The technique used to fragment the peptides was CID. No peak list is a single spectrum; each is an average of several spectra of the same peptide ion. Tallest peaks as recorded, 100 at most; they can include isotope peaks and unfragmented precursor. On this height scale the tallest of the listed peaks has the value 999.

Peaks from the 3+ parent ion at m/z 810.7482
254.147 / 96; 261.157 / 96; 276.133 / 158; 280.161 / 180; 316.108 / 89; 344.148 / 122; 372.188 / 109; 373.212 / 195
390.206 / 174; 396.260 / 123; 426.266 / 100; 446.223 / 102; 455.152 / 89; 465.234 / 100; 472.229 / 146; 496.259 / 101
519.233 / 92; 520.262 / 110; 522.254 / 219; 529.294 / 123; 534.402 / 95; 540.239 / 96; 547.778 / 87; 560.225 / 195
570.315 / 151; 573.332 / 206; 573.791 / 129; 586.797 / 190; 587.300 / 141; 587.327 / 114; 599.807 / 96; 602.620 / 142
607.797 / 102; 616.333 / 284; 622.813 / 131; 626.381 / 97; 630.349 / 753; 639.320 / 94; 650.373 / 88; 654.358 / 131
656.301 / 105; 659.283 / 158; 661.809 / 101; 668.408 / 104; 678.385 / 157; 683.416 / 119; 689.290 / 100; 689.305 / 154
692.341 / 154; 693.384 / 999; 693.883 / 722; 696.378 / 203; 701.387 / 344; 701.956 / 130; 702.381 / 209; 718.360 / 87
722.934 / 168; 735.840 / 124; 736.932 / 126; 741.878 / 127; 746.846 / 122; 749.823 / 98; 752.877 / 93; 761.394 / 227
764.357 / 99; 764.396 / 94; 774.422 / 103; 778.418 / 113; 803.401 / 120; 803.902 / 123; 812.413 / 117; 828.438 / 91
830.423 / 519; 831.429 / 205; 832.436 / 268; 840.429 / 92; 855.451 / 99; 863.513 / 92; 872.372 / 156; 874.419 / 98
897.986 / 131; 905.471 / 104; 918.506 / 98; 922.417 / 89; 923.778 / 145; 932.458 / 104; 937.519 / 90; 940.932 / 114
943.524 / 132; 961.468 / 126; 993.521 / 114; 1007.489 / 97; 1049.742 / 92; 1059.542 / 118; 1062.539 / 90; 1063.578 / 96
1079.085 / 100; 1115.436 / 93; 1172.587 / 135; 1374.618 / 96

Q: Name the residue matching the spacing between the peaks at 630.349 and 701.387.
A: The step is 71.038; alanine (A) has residue mass 71.037 and matches it.

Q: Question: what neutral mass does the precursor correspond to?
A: From (m/z − 1.00728) × 3 we get 2429.223 Da.

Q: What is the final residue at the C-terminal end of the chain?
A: R (arginine).

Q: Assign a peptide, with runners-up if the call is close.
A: FLQLNWEQLAEDIEAGSLTPR
Confidence in the match: firm, 99%

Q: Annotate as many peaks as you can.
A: 373.212 (y3), 573.332 (y5), 630.349 (y6), 701.387 (y7), 830.423 (y8), 943.524 (y9), 261.157 (b2), 616.333 (b5), 1059.542 (b8), 1172.587 (b9), 812.413 (y8-H2O), 741.878 (y14-NH3 2+), 372.188 (b3-NH3), 316.108 (internal-AED), 702.381 (y7 isotope), 831.429 (y8 isotope)

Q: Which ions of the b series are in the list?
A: b2, b5, b8 and b9.

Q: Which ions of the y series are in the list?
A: y3, y5, y6, y7, y8 and y9.